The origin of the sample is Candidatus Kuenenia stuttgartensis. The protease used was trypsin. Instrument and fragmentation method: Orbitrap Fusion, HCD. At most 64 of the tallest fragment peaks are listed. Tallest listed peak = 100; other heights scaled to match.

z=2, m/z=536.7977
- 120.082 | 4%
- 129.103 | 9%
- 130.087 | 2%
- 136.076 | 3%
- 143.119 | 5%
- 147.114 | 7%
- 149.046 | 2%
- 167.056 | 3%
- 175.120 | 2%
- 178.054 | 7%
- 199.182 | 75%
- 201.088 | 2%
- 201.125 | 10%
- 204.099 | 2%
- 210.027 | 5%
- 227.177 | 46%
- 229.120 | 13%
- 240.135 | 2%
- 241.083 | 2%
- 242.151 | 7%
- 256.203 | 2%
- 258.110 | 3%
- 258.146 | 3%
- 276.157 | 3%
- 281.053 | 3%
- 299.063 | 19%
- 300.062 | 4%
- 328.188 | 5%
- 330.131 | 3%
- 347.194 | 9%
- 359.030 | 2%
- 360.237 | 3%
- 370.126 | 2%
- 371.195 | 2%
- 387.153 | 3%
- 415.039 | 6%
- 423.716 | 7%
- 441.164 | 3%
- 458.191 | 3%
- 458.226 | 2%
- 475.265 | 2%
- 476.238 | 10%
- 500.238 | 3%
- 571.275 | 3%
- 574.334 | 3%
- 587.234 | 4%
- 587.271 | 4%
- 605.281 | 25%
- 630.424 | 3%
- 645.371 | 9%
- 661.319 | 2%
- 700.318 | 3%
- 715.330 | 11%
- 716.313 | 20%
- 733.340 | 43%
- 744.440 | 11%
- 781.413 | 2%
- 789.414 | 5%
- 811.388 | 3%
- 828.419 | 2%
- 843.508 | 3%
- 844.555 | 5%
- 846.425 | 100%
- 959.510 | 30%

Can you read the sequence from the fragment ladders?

Neutral mass 1071.581 Da (precursor m/z 536.7977, 2+).

y-ion ladder, read starting at the C-terminus, from H2O plus a proton (19.018):
y1 147.114: +128.096 = K
y2 276.157: +129.043 = E
y3 347.194: +71.037 = A
y4 476.238: +129.044 = E
y5 605.281: +129.043 = E
y6 733.340: +128.059 = Q
y7 846.425: +113.085 = L/I
y8 959.510: +113.085 = L/I
Subtracting the last y ion from MH+: 113.08 = L/I

For the matched peptide, ILIQEEAEK, the calculated mass is 1071.581 Da. The masses do not tell L from I, so that choice is not read from the ladders.

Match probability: 99%
Fragment matches: y1 = 147.11, y2 = 276.16, y3 = 347.19, y4 = 476.24, y5 = 605.28, y6 = 733.34, y7 = 846.43, y7^2 = 423.72, y8 = 959.51, b2 = 227.18, y1-H2O = 129.10, y1-NH3 = 130.09, y2-H2O = 258.15, y4-H2O = 458.23, y5-H2O = 587.27, y6-H2O = 715.33, y6-NH3 = 716.31, y7-H2O = 828.42, a2 = 199.18, internal-EA = 201.09, internal-IQ = 242.15, internal-QE = 258.11, internal-EEA = 330.13, internal-IQE = 371.20, internal-QEE = 387.15, internal-QEEA = 458.19, internal-IQEE = 500.24